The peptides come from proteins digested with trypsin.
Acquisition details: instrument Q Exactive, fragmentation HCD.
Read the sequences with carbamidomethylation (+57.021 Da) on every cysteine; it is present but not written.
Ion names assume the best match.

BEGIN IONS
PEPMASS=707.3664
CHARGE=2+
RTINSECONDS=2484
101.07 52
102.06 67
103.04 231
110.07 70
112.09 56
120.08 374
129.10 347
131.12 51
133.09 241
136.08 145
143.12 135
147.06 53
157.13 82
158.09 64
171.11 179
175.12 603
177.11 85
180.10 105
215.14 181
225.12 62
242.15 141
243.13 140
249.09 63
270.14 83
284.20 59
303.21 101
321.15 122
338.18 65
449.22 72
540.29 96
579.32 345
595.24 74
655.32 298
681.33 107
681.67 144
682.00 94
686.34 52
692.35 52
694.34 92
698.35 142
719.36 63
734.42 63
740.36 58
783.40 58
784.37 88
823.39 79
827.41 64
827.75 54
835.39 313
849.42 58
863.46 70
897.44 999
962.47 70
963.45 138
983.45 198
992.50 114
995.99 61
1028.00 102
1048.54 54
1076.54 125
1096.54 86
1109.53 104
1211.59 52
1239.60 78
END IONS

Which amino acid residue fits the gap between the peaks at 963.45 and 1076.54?
Subtraction gives 113.09, which matches the residue mass of leucine or isoleucine (L/I) (113.08).

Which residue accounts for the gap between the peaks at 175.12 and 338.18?
The step is 163.06; tyrosine (Y) has residue mass 163.06 and matches it.

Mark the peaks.
101.07 is immonium Q | 102.06 is immonium E | 112.09 is immonium R-NH3 | 120.08 is immonium F | 136.08 is immonium Y | 158.09 is y1-NH3 | 175.12 is y1 | 270.14 is b3-H2O | 321.15 is y2-NH3 | 338.18 is y2 | 579.32 is y4 | 698.35 is precursor-H2O++ | 823.39 is y6 | 835.39 is b7 | 962.47 is y7-NH3 | 963.45 is b8 | 1048.54 is a9 | 1076.54 is b9 | 1109.53 is y8-NH3 | 1239.60 is b10

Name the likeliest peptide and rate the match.
#1 SSLFREDQIYR, 90%

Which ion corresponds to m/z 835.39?
m/z 835.39 is labelled b7, which refers to the first 7 residues (SSLFRED), charge 1+.

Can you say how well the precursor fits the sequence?
That is an error of +9.5 ppm, since the calculated m/z is 707.3597.

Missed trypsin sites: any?
1 missed, following R5.